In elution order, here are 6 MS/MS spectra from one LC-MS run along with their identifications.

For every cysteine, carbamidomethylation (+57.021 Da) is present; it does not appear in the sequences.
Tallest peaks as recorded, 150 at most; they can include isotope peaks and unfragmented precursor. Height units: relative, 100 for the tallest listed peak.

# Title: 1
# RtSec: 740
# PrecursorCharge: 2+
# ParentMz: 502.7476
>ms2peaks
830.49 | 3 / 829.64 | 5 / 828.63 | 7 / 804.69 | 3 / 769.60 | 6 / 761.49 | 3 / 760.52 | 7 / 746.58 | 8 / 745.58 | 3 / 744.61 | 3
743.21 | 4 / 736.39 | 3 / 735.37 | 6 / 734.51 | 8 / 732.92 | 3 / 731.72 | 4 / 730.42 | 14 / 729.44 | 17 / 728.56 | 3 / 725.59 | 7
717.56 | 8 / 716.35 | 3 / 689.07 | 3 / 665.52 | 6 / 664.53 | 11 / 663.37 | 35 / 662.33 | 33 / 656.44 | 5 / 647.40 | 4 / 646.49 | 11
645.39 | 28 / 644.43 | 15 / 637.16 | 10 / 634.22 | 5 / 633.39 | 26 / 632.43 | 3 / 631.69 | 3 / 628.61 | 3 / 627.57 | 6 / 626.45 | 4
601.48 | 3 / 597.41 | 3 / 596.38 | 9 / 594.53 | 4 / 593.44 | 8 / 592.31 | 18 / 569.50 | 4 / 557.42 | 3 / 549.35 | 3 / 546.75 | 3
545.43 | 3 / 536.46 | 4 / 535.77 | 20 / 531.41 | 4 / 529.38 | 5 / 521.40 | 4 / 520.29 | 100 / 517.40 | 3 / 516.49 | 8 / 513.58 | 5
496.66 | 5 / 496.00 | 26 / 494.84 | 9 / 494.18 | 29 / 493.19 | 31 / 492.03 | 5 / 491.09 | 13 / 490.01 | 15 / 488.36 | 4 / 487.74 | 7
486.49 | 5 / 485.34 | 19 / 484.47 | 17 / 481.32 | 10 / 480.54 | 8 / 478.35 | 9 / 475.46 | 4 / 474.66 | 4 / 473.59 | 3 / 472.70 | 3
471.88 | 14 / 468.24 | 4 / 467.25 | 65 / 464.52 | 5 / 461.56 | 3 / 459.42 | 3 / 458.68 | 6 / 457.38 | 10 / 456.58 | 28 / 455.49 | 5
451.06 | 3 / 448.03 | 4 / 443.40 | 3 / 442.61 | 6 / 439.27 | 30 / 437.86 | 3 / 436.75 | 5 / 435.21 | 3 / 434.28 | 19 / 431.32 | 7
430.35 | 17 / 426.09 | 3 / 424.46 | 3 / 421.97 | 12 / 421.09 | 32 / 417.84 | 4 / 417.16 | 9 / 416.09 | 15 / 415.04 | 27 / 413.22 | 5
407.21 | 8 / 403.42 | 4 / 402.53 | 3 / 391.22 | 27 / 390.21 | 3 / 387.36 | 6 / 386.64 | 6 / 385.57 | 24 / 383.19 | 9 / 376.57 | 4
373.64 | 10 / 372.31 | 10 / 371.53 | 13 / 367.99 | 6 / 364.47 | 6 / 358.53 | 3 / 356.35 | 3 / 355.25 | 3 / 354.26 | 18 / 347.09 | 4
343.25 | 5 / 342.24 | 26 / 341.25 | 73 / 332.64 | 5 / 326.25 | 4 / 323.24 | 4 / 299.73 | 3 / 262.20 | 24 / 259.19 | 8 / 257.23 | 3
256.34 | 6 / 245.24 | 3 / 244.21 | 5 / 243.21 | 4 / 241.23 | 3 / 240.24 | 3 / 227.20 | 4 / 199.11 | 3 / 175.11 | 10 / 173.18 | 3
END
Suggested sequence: EELIEESR (confidence 0.99)
Neutral mass: 1003.481 Da; Residues whose order the peaks leave open: none
What each peak is:
| m/z | ion |
|---|---|
| 175.11 | y(1)+ |
| 259.19 | b(2)+ |
| 262.20 | y(2)+ |
| 354.26 | b(3)-H2O+ |
| 355.25 | b(3)-H2O+ M+1 |
| 391.22 | y(3)+ |
| 467.25 | b(4)-H2O+ |
| 468.24 | b(4)-H2O+ M+1 |
| 485.34 | b(4)+ |
| 486.49 | b(4)+ M+1 |
| 520.29 | y(4)+ |
| 521.40 | y(4)+ M+1 |
| 596.38 | b(5)-H2O+ |
| 597.41 | b(5)-H2O+ M+1 |
| 633.39 | y(5)+ |
| 634.22 | y(5)+ M+1 |
| 729.44 | y(6)-NH3+ |

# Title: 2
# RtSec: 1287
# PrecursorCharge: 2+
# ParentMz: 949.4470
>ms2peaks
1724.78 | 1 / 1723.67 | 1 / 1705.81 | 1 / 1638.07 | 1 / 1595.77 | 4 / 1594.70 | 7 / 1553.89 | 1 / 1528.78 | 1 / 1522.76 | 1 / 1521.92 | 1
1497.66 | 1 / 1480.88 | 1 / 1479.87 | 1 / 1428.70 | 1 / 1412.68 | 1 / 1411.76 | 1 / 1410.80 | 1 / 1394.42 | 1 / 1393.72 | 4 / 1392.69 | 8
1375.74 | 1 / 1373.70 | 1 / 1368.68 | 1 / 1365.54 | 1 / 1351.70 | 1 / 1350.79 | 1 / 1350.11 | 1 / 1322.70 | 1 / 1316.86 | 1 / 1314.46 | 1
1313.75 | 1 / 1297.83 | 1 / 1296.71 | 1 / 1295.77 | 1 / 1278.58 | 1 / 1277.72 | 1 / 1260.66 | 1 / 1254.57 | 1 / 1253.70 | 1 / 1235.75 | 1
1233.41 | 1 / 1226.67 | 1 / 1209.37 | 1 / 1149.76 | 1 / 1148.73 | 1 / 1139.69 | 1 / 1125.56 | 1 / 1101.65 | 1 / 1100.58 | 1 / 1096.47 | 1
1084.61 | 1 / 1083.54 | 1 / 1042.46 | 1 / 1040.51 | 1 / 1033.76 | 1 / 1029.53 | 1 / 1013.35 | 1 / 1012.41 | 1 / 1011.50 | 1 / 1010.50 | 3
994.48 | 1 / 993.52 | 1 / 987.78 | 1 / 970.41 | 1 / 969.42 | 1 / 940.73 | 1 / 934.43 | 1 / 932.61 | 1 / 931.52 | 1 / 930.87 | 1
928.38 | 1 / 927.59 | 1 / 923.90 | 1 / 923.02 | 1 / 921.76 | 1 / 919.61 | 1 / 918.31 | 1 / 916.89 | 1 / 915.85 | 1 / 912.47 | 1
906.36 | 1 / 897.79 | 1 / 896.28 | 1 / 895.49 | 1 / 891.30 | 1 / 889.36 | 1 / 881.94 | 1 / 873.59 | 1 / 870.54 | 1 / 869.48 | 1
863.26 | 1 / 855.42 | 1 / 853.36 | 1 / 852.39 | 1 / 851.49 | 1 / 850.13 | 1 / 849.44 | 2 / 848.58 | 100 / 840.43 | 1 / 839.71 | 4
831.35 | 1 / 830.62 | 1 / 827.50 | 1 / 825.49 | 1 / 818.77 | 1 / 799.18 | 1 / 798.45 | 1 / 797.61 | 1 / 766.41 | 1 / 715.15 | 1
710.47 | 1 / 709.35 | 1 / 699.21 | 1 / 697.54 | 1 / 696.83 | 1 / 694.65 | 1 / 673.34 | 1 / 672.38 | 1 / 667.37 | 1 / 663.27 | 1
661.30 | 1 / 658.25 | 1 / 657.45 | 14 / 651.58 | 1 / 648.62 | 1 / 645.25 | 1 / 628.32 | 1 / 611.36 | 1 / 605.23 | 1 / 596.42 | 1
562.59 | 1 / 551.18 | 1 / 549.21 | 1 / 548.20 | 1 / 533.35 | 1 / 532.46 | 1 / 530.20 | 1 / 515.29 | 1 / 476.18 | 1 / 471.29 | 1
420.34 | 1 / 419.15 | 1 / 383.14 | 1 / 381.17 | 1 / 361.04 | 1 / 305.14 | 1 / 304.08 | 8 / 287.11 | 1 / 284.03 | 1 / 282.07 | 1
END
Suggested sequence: SDPAVDNVAPLRDEDER (confidence 0.90)
Neutral mass: 1896.879 Da; Residues whose order the peaks leave open: S1-D2, P3-D6, N7-D15, E16-R17
What each peak is:
| m/z | ion |
|---|---|
| 304.08 | y(2)+ |
| 657.45 | y(11)++ |
| 848.58 | y(15)++ |
| 1594.70 | b(15)+ |
| 1595.77 | b(15)+ M+1 |

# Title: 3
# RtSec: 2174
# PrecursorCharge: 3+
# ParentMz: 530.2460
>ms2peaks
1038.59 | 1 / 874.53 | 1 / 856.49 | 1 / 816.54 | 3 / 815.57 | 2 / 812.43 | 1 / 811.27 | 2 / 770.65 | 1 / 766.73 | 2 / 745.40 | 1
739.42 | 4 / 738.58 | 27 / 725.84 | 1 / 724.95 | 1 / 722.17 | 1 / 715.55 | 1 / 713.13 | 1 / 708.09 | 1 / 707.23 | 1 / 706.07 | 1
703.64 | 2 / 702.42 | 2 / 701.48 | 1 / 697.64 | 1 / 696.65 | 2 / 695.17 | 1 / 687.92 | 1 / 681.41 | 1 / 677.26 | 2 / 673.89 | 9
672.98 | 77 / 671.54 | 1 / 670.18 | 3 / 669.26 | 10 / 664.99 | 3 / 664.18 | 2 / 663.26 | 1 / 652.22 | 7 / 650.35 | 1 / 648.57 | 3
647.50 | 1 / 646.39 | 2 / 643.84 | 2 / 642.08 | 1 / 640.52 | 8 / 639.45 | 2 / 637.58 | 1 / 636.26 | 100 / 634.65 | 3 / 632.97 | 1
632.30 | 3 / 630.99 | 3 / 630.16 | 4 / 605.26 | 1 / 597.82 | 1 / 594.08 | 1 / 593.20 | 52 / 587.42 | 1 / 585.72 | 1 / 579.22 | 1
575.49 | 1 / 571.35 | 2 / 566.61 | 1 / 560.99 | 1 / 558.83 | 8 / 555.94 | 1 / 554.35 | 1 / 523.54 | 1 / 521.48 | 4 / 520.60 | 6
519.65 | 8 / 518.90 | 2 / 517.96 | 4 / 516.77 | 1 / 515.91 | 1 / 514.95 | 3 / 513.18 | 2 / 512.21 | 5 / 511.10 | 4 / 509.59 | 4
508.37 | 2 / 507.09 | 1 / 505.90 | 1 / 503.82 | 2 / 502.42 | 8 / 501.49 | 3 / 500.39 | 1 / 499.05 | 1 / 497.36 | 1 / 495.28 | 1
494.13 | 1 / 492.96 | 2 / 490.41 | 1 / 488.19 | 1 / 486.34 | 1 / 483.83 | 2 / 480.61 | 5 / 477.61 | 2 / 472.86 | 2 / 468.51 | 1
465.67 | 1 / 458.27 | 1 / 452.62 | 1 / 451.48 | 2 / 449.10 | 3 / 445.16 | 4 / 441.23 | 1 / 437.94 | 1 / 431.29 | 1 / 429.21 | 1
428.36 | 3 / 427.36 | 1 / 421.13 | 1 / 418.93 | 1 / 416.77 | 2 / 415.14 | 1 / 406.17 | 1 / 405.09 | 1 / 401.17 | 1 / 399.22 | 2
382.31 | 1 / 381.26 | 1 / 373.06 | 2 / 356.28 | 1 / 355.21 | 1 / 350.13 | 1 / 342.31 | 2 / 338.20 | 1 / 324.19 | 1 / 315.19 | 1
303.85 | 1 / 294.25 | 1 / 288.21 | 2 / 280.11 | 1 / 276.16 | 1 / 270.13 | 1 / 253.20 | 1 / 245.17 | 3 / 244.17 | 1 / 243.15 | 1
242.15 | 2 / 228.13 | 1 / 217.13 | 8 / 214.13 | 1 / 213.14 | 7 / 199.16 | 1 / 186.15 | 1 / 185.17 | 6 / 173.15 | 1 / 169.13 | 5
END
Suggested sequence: IMCFYEGLQYHK (confidence 0.95)
Neutral mass: 1587.716 Da; Residues whose order the peaks leave open: Y5-L8, Q9-K12
What each peak is:
| m/z | ion |
|---|---|
| 217.13 | a(2)+ |
| 245.17 | b(2)+ |
| 288.21 | y(4)++ |
| 519.65 | y(8)++ |
| 593.20 | y(9)++ |
| 672.98 | y(10)++ |
| 738.58 | y(11)++ |

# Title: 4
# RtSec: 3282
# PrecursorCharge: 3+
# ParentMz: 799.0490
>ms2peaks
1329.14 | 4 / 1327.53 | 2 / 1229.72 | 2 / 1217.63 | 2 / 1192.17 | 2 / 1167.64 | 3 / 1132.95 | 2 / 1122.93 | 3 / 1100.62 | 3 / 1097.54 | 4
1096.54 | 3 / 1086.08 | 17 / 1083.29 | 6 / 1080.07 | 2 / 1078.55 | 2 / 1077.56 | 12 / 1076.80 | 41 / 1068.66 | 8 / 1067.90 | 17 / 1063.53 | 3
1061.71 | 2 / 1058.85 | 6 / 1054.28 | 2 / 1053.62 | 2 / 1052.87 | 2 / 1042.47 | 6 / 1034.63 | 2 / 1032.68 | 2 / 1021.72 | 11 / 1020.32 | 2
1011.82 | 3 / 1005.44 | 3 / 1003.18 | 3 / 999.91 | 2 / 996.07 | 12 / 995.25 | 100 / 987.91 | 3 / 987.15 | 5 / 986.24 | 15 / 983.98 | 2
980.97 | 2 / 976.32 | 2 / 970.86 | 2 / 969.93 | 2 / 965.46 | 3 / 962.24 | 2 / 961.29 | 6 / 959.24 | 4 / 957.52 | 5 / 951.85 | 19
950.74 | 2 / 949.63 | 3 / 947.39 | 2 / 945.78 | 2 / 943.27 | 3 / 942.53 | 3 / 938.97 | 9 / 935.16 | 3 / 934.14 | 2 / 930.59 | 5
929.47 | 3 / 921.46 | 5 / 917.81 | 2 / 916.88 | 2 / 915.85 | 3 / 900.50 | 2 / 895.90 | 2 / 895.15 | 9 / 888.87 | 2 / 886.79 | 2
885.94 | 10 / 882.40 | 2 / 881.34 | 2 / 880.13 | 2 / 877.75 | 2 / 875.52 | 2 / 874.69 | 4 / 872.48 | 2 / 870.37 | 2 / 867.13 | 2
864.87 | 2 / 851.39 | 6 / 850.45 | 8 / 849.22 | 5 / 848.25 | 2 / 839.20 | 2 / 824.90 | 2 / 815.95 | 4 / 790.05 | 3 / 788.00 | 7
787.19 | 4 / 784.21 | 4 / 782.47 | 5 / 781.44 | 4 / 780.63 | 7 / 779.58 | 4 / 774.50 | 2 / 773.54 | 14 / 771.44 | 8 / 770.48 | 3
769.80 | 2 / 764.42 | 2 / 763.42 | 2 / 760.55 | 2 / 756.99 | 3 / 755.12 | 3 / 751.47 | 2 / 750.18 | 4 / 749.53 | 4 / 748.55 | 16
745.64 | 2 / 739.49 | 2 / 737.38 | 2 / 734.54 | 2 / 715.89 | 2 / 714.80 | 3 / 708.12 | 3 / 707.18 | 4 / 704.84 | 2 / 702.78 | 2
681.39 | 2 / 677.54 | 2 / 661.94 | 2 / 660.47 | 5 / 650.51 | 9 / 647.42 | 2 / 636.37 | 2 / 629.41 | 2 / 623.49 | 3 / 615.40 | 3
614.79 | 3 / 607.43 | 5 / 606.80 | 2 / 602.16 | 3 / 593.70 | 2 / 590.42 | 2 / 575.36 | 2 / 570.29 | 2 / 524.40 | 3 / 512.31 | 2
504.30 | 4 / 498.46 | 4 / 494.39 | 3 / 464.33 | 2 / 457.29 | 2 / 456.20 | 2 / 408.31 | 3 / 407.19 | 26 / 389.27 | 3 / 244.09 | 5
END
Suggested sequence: REEGEIAGSLWAMDGGELSYPK (confidence 0.99)
Neutral mass: 2394.125 Da; Residues whose order the peaks leave open: R1-S9, G15-E17, P21-K22
What each peak is:
| m/z | ion |
|---|---|
| 244.09 | y(2)+ |
| 407.19 | y(3)+ |
| 408.31 | y(3)+ M+1 |
| 494.39 | y(4)+ |
| 607.43 | y(5)+ |
| 650.51 | b(12)++ |
| 773.54 | b(14)++ |
| 850.45 | y(8)+ |
| 885.94 | b(17)-H2O++ |
| 895.15 | b(17)++ |
| 929.47 | b(9)+ |
| 951.85 | b(18)++ |
| 965.46 | y(9)+ |
| 986.24 | b(19)-H2O++ |
| 995.25 | b(19)++ |
| 1042.47 | b(10)+ |
| 1067.90 | b(20)-H2O++ or b(20)-NH3++ |
| 1076.80 | b(20)++ |
| 1096.54 | y(10)+ |
| 1167.64 | y(11)+ |

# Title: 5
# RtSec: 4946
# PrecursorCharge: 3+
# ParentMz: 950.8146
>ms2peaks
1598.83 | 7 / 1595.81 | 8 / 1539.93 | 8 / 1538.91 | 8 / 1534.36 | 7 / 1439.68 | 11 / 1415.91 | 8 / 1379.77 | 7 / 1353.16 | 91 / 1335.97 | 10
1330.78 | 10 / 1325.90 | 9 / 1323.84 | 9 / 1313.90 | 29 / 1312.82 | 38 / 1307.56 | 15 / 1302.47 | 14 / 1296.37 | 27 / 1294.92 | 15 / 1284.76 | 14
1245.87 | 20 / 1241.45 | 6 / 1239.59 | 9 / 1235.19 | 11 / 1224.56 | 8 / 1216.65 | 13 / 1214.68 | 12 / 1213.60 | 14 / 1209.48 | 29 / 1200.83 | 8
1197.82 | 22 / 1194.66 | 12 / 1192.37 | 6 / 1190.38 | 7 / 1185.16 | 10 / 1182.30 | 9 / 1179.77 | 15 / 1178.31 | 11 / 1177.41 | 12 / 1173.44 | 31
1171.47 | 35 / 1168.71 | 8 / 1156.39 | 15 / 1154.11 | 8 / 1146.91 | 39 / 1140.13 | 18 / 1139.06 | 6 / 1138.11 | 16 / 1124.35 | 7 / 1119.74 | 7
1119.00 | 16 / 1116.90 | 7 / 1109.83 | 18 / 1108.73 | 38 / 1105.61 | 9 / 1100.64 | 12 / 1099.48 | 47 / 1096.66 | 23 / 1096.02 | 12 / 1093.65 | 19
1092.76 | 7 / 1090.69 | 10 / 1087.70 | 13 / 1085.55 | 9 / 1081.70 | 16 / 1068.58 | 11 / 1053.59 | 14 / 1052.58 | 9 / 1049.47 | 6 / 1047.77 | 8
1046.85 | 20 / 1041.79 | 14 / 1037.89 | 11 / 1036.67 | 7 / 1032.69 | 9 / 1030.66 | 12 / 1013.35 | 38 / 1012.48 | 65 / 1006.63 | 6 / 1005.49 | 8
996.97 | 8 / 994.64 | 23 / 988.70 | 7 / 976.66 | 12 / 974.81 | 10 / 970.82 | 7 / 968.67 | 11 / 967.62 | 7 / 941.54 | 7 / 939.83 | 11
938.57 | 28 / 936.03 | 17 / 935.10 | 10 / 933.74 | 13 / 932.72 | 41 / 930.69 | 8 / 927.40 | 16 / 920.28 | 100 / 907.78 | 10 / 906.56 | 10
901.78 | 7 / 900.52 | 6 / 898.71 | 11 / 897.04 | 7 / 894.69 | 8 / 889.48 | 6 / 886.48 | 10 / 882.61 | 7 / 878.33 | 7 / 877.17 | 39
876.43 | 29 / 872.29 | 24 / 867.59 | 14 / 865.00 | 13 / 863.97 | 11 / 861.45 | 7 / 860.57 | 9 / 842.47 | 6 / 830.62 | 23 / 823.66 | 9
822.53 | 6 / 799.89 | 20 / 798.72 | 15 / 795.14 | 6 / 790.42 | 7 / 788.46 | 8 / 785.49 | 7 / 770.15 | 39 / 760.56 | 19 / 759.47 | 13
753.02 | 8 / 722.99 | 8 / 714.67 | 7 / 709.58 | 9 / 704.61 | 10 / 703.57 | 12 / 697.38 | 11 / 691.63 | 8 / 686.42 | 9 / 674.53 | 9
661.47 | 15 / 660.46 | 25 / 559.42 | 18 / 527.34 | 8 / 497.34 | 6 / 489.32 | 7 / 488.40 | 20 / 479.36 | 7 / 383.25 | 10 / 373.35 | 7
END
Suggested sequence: GLIVDGGDGDISPENVGFYDAVTADLIK (confidence 0.90)
Neutral mass: 2849.422 Da; Residues whose order the peaks leave open: G1-V4, G6-D10, P13-N15, Y19-D20, I27-K28
What each peak is:
| m/z | ion |
|---|---|
| 373.35 | y(3)+ |
| 383.25 | b(4)+ |
| 488.40 | y(4)+ |
| 489.32 | y(4)+ M+1 |
| 559.42 | y(5)+ |
| 660.46 | y(6)+ |
| 759.47 | y(7)+ |
| 770.15 | b(16)++ |
| 798.72 | b(17)++ |
| 830.62 | y(8)+ |
| 872.29 | b(18)++ |
| 876.43 | y(16)++ |
| 920.28 | y(17)++ |
| 976.66 | y(18)++ |
| 994.64 | b(11)-H2O+ |
| 1012.48 | b(11)+ |
| 1013.35 | b(11)+ M+1 |
| 1046.85 | b(21)++ |
| 1090.69 | y(10)-H2O+ |
| 1096.02 | b(22)++ |
| 1099.48 | b(12)+ |
| 1100.64 | b(12)+ M+1 |
| 1108.73 | y(10)+ |
| 1109.83 | y(10)+ M+1 |
| 1146.91 | b(23)++ |
| 1173.44 | b(24)-H2O++ |
| 1177.41 | y(23)++ |
| 1182.30 | b(24)++ |
| 1239.59 | b(25)++ |
| 1296.37 | b(26)++ |
| 1312.82 | y(12)+ |
| 1313.90 | y(12)+ M+1 |
| 1439.68 | b(15)+ |
| 1538.91 | b(16)+ |
| 1539.93 | b(16)+ M+1 |
| 1595.81 | b(17)+ |

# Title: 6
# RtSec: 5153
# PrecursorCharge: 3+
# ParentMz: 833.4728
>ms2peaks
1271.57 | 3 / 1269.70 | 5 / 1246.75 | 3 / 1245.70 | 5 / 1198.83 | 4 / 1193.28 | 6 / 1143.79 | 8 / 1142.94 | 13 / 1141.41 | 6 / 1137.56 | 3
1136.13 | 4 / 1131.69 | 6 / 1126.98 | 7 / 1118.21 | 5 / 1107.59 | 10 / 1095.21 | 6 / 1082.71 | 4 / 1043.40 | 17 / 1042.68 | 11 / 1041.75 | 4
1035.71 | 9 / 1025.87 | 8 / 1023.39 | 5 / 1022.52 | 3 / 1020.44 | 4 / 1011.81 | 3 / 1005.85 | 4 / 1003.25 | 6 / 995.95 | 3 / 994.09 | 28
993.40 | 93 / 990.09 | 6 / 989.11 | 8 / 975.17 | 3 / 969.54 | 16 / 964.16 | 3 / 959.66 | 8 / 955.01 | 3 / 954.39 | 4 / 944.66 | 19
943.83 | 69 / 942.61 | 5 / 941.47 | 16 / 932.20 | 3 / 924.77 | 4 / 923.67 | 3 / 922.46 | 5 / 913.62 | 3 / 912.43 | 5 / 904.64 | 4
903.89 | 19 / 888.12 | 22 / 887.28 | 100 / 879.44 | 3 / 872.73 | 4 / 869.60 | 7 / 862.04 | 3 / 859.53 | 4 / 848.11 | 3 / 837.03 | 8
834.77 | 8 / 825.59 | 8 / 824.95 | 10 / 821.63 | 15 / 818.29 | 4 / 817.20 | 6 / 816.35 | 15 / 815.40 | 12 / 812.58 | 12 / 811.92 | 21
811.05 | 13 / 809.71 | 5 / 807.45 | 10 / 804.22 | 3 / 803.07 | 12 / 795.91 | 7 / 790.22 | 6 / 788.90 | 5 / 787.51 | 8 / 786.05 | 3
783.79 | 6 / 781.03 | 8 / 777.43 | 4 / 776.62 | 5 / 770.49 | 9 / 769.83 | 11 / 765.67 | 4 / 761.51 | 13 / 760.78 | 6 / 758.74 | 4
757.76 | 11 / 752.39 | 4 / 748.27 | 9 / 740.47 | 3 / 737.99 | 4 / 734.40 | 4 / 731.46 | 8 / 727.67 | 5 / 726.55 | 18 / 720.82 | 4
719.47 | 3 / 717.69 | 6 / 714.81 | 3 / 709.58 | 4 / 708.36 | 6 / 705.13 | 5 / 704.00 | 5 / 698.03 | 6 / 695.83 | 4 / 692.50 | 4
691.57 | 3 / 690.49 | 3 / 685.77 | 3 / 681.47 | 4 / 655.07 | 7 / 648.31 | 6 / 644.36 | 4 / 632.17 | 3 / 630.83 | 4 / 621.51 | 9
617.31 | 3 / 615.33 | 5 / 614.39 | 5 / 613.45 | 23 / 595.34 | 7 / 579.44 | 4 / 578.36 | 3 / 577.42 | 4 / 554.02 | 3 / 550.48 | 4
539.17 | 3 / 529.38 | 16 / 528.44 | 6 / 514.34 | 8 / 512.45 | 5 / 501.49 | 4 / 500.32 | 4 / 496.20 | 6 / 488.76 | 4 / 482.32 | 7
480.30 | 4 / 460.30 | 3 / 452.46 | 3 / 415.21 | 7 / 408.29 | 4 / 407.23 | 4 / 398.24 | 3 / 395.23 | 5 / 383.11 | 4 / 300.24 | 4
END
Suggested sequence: LTAEVVLIPAFVYITHSDAGILR (confidence 0.99)
Neutral mass: 2497.397 Da; Residues whose order the peaks leave open: L1-T2, I8-V12, A19-R23
What each peak is:
| m/z | ion |
|---|---|
| 415.21 | b(4)+ |
| 514.34 | b(5)+ |
| 529.38 | y(5)+ |
| 613.45 | b(6)+ |
| 614.39 | b(6)+ M+1 |
| 644.36 | y(6)+ |
| 726.55 | b(7)+ |
| 727.67 | b(7)+ M+1 |
| 731.46 | y(7)+ |
| 816.35 | b(15)++ |
| 821.63 | b(8)-H2O+ or y(15)-H2O++ |
| 887.28 | y(16)++ |
| 943.83 | y(17)++ |
| 969.54 | y(9)+ |
| 993.40 | y(18)++ |
| 1042.68 | y(19)++ |
| 1082.71 | y(10)+ |
| 1107.59 | y(20)++ |
| 1142.94 | y(21)++ |
| 1245.70 | y(11)+ |
| 1246.75 | y(11)+ M+1 |

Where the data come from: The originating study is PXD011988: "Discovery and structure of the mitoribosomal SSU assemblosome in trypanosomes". Species: Trypanosoma brucei brucei TREU927. Affinity-purified small subunit assembly intermediate of the Trypanosoma brucei mitochondrial ribosome was analysed by LC-MS/MS to inventory mitoribosomal proteins and maturation factors. The inventory supported a cryo-EM structure. No comparison groups are designed. Protein cleavage by trypsin. Recorded on LTQ Orbitrap Elite. Low-resolution MS/MS; allow 0.5 m/z on fragment masses.